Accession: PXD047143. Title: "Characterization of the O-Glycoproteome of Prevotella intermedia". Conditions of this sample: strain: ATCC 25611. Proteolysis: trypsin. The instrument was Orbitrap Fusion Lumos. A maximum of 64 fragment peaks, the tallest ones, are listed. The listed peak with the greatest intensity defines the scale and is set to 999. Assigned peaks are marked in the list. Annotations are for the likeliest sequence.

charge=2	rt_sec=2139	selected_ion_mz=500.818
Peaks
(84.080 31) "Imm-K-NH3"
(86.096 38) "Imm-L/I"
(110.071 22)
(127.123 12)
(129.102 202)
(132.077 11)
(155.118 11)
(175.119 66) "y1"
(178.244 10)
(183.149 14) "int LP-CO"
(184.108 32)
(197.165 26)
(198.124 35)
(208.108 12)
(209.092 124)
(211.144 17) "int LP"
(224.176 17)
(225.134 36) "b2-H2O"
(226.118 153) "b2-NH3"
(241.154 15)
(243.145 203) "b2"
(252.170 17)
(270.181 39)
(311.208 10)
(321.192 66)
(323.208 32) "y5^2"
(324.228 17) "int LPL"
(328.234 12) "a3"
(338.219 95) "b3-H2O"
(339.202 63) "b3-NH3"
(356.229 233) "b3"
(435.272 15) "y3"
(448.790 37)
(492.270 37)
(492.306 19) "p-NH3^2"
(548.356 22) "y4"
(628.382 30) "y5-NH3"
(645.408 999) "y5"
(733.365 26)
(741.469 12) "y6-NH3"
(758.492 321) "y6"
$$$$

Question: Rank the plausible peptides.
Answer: {"NKLPLLFR": "99%"}

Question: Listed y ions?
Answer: y1, y3, y4, y5 and y6.